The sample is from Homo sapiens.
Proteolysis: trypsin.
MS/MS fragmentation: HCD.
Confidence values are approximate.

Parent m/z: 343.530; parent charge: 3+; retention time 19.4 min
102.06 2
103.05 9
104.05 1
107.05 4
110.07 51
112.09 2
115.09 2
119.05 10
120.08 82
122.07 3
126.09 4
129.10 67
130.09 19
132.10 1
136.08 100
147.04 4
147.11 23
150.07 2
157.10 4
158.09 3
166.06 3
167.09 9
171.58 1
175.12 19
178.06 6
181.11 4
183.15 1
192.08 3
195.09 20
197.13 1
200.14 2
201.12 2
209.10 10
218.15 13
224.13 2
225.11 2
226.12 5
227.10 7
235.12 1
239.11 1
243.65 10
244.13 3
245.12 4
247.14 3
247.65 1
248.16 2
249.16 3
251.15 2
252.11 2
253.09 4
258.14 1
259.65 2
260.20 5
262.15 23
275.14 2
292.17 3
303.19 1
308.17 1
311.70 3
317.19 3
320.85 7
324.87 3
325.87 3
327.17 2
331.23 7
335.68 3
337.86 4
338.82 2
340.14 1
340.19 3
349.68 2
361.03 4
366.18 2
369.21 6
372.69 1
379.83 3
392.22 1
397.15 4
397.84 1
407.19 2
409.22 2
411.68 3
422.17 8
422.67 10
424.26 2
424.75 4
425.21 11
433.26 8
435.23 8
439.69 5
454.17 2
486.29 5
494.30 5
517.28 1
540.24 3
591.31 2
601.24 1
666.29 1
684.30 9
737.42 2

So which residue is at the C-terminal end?
K, lysine.

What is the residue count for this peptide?
The peptide has 8 residues.

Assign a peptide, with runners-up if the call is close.
YKDKYLAK
ID confidence: 0.99
Competing matches: nothing close

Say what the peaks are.
129.10,y1-H2O
130.09,y1-NH3
136.08,imm. Y
147.11,y1
200.14,y2-H2O
201.12,y2-NH3
218.15,y2
247.65,y4^2
275.14,b2-NH3
292.17,b2
303.19,y5-NH3^2
311.70,y5^2
331.23,y3
337.86,parent-NH3^3
349.68,b5^2
369.21,y6^2
407.19,b3
424.26,y7-H2O^2
424.75,y7-NH3^2
433.26,y7^2
494.30,y4
517.28,b4-H2O
737.42,y6
Another precursor seems to contribute: FGHGSDYSR (3+), giving y1 175.12, y2 262.15, y3 425.21, y4 540.24, b6 601.24, y6 684.30